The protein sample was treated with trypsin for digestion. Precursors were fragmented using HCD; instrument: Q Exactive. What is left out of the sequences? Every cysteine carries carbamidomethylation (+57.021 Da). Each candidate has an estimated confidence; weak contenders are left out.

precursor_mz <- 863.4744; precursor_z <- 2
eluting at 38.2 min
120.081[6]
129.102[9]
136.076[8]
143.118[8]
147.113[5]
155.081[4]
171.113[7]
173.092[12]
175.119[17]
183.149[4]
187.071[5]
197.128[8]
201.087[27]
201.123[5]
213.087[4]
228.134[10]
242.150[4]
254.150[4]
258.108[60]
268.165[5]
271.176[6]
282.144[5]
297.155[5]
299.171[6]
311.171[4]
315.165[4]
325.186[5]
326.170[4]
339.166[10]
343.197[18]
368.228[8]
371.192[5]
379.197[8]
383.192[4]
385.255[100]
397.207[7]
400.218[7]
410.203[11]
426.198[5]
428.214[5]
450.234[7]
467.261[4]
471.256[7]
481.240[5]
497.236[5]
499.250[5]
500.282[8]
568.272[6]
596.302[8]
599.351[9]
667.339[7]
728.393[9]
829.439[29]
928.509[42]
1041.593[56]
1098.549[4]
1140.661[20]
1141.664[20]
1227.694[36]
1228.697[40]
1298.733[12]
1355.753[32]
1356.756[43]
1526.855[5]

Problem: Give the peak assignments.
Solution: 175.119 y1, 385.255 y3, 500.282 y4, 599.351 y5, 728.393 y6, 829.439 y7, 928.509 y8, 1041.593 y9, 1140.661 y10, 1227.694 y11, 1298.733 y12, 1355.753 y13, 201.087 b2, 258.108 b3, 371.192 b4, 428.214 b5, 499.250 b6, 271.176 y2-NH3, 368.228 y3-NH3, 410.203 b5-H2O, 481.240 b6-H2O, 568.272 b7-H2O, 667.339 b8-H2O, 173.092 a2, 343.197 a4, 400.218 a5, 471.256 a6, 143.118 internal-GL-CO, 171.113 internal-GL, 187.071 internal-EG, 201.123 internal-VT, 213.087 internal-DP, 228.134 internal-GLG, 242.150 internal-LGA, 299.171 internal-GLGA, 315.165 internal-GASV, 326.170 internal-DPI, 1141.664 y10 isotope, 1228.697 y11 isotope, 1356.756 y13 isotope

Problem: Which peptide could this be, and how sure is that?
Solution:
1. AEGLGASVIVTEVDPIR - 0.99

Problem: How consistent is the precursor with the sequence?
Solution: Calc. m/z 863.4727, error +2.0 ppm.

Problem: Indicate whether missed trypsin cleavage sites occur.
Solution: No missed sites.